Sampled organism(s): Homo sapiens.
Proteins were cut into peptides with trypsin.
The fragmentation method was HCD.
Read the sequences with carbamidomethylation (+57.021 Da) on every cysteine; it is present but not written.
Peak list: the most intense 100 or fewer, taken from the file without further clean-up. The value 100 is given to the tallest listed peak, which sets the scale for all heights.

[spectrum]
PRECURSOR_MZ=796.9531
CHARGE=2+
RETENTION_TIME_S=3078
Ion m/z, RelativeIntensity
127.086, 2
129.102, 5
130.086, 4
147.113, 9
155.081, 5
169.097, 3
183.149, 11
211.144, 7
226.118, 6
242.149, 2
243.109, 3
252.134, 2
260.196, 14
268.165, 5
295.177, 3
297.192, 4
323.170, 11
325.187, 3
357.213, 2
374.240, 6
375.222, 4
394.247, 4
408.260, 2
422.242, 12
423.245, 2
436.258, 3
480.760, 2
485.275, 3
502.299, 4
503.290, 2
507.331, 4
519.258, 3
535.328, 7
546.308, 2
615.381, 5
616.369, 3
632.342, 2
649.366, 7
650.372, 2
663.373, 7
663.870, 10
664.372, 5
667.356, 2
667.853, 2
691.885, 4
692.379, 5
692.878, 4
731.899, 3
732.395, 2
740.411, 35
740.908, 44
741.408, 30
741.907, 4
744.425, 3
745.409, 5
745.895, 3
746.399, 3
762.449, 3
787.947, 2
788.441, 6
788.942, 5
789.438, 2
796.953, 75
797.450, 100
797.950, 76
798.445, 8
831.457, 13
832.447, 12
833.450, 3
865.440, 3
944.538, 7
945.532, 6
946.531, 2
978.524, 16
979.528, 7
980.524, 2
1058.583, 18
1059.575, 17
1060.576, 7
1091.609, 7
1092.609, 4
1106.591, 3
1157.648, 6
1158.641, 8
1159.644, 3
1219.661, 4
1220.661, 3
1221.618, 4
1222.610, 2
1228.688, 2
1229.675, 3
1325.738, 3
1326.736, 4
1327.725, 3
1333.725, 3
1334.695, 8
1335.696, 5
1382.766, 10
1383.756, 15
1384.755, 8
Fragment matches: 147.113 y1, 260.196 y2, 374.240 y3, 502.299 y4, 615.381 y5, 744.425 y6, 831.457 y7, 944.538 y8, 1058.583 y9, 1157.648 y10, 1228.688 y11, 1325.738 y12, 663.373 y12²⁺, 1382.766 y13, 691.885 y13²⁺, 740.411 y14²⁺, 211.144 b2, 268.165 b3, 436.258 b5, 535.328 b6, 649.366 b7, 762.449 b8, 978.524 b10, 1091.609 b11, 1219.661 b12, 129.102 y1-H2O, 130.086 y1-NH3, 357.213 y3-NH3, 485.275 y4-NH3, 731.899 y14-NH3²⁺, 632.342 b7-NH3, 183.149 a2, 408.260 a5, 507.331 a6, 787.947 parent-H2O²⁺, 788.441 parent-NH3²⁺, 796.953 parent²⁺, 127.086 int PG-CO, 155.081 int PG, 169.097 int PA, 226.118 int GPA, 242.149 int IQ, 243.109 int QN, 252.134 int PGP, 323.170 int PGPA, 325.187 int GPAV, 422.242 int PGPAV, 423.245 int PGPAV iso1, 650.372 b7 iso1, 663.870 y12²⁺ iso1, 664.372 y12²⁺ iso2, 732.395 y14-NH3²⁺ iso1, 740.908 y14²⁺ iso1, 741.408 y14²⁺ iso2, 741.907 y14²⁺ iso3, 788.942 parent-NH3²⁺ iso1, 789.438 parent-NH3²⁺ iso2, 797.450 parent²⁺ iso1, 797.950 parent²⁺ iso2, 798.445 parent²⁺ iso3, 979.528 b10 iso1, 980.524 b10 iso2, 1092.609 b11 iso1, 1220.661 b12 iso1, 1326.736 y12 iso1
Candidates, best first:
1. LPGPAVNLSEIQNIK, high, 99%
Modified residues: none
Error: -1.1 ppm
Explained intensity: 81%
Backbone bonds with an ion: 14 of 14
Protein match: Small muscular protein (SMPX, Q9UHP9)
Stretches of unproven order: none